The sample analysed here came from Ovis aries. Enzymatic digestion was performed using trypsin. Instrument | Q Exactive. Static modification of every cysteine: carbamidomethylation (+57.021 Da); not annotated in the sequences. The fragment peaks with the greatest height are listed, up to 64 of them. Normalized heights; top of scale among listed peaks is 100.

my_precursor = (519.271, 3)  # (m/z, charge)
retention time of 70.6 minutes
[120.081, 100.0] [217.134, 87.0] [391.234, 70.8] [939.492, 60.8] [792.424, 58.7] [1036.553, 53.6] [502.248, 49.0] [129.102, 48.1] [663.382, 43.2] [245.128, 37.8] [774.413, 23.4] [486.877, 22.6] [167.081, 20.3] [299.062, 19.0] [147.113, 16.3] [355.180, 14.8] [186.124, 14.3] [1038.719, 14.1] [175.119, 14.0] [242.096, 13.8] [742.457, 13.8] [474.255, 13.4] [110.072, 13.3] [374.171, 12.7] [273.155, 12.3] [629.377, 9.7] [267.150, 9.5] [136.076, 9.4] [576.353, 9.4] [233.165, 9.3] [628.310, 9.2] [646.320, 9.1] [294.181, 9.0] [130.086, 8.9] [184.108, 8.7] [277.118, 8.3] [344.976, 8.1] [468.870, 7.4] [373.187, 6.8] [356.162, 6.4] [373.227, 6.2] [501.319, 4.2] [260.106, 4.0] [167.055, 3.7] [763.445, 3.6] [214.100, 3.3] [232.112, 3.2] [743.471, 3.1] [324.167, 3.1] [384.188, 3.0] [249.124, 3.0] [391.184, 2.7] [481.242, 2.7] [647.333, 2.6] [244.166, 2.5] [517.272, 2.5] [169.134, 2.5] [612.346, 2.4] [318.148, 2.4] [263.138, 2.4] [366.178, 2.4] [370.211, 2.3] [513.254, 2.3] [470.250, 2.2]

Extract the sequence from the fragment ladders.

The precursor at m/z 519.271, charge 3+, has a neutral mass of 1554.791 Da.

Take water plus a proton (19.018) as the start and read the y series from the C-terminus:
y1 147.113: +128.095 = K
y2 294.181: +147.068 = F
y3 391.234: +97.053 = P
y5 576.353: +185.119 = maybe G + K; order not shown
y6 663.382: +87.029 = S
y7 792.424: +129.042 = E
y8 939.492: +147.068 = F
y9 1036.553: +97.061 = P
Remaining mass between the last y ion and MH+: 519.25 = a gap, left open

The b series is read from the N-terminus and starts from a proton (1.007):
b2 260.106: +259.099 = maybe C(+57.02) + V, or M + Q; order not shown
b3 373.187: +113.081 = L/I

The complement of y 1036.553 lies 147.07 from b 373.187: F

Partial sequence: [259.099 Da]LFPFES[185.119 Da]PFK. Each L may be isoleucine.

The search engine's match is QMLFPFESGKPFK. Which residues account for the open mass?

- QM: calculated 259.099, observed 259.099
- GK: calculated 185.116, observed 185.119
Total: 1554.790 Da calculated, 1554.791 Da from the precursor.

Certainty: 0.99
What each peak is: 147.113 [y1]; 294.181 [y2]; 391.234 [y3]; 576.353 [y5]; 663.382 [y6]; 792.424 [y7]; 939.492 [y8]; 470.250 [y8(2+)]; 1036.553 [y9]; 260.106 [b2]; 373.187 [b3]; 129.102 [y1-18]; 130.086 [y1-17]; 501.319 [y4-18]; 774.413 [y7-18]; 242.096 [b2-18]; 355.180 [b3-18]; 356.162 [b3-17]; 502.248 [b4-18]; 232.112 [a2]; 186.124 [int GK]; 217.134 [int FP-28]; 245.128 [int FP]; 249.124 [int FE-28]; 273.155 [int SGK]; 277.118 [int FE]; 370.211 [int SGKP]; 374.171 [int PFE]; 646.320 [int PFESGK]; 120.081 [immonium F]